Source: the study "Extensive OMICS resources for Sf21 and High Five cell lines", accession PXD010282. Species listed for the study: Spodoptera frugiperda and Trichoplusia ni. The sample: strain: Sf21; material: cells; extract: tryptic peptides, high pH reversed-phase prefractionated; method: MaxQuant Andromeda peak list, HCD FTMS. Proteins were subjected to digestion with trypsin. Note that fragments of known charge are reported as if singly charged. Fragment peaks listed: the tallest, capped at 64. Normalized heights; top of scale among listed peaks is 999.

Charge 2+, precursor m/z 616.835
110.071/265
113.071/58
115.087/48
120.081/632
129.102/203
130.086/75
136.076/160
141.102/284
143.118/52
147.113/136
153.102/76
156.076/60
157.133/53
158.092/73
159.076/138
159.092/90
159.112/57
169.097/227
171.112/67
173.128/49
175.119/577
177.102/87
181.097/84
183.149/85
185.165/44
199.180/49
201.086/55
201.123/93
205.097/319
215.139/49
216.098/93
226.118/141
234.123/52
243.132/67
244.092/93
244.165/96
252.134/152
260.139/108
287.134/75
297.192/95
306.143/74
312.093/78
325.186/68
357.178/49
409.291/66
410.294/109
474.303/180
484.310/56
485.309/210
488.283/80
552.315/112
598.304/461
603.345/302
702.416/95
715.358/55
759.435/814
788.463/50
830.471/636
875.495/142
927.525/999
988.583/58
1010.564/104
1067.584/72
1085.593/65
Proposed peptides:
1) FGTPAGVESLVR, 99%
Modifications: none
Matched intensity: 60%
Bonds covered: 9 of 11
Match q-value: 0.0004
Fragment assignments:
- imm. F, 120.081
- int PA-CO, 141.102
- y1-NH3, 158.092
- int GT, 159.076
- int PA, 169.097
- int SL-CO, 173.128
- y1, 175.119
- a2, 177.102
- int SL, 201.123
- b2, 205.097
- int PAG, 226.118
- b3, 306.143
- int PAGV, 325.186
- int AGVE, 357.178
- y4, 474.303
- y5, 603.345
- y6, 702.416
- y7, 759.435
- y8, 830.471
- y9, 927.525
- y10-H2O, 1010.564
- y11-H2O, 1067.584
- y11, 1085.593